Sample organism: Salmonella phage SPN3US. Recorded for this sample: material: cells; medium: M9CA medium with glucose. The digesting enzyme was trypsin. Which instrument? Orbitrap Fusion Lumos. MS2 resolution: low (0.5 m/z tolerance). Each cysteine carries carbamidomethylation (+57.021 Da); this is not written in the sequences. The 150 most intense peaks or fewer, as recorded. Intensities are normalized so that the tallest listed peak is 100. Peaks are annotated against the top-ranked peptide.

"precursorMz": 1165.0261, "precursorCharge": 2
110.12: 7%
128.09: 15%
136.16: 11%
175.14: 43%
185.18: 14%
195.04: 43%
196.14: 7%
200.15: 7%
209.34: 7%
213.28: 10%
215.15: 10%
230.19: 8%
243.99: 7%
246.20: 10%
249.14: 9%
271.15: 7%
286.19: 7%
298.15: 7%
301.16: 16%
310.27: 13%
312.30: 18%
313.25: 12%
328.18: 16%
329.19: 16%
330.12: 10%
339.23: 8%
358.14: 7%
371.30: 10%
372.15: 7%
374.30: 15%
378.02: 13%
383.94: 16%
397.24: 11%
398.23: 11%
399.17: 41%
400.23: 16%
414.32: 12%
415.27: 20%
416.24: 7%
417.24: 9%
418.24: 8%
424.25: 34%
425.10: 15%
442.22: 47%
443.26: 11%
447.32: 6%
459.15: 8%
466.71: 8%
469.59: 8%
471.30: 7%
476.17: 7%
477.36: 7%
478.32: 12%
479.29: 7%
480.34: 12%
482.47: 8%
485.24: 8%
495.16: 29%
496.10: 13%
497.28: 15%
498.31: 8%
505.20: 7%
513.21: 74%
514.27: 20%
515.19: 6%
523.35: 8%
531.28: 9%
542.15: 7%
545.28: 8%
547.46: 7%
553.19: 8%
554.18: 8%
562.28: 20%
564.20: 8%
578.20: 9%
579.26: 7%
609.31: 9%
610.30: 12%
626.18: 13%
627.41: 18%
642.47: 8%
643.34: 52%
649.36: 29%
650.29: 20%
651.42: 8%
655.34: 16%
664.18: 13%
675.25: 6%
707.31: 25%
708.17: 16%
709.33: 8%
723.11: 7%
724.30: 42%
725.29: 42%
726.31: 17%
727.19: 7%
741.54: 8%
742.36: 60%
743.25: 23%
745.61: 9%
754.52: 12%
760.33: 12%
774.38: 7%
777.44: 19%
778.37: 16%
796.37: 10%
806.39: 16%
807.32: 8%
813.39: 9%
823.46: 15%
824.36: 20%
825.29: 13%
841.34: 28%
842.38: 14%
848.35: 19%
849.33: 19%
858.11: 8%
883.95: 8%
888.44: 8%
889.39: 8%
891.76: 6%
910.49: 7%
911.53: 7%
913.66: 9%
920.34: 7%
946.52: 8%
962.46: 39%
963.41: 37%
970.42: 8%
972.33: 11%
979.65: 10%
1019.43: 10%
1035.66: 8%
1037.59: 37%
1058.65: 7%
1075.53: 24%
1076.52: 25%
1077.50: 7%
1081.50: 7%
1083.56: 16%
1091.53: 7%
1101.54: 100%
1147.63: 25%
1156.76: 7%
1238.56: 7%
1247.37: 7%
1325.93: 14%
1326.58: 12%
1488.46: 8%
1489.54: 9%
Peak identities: 175.14 is y1, 312.30 is y2, 399.17 is y3, 562.28 is y4, 649.36 is y5, 777.44 is y6, 848.35 is y7, 962.46 is y8, 1075.53 is y9, 1238.56 is y10, 213.28 is b2, 328.18 is b3, 442.22 is b4, 513.21 is b5, 627.41 is b6, 742.36 is b7, 841.34 is b8, 1091.53 is b10, 545.28 is y4-NH3, 760.33 is y6-NH3, 195.04 is b2-H2O, 424.25 is b4-H2O, 495.16 is b5-H2O, 609.31 is b6-H2O, 610.30 is b6-NH3, 724.30 is b7-H2O, 725.29 is b7-NH3, 823.46 is b8-H2O, 824.36 is b8-NH3, 128.09 is a1, 185.18 is a2, 485.24 is a5, 813.39 is a8, 110.12 is immonium H, 136.16 is immonium Y, 443.26 is b4 isotope, 496.10 is b5-H2O isotope, 514.27 is b5 isotope, 726.31 is b7-NH3 isotope, 743.25 is b7 isotope, 825.29 is b8-NH3 isotope, 842.38 is b8 isotope
Interpretation: (ac)-LGDNANDVYSYLNAQSYSHR
ID confidence: 70%
Other contenders: none of these, probability 30%
Neutral mass: 2328.038 Da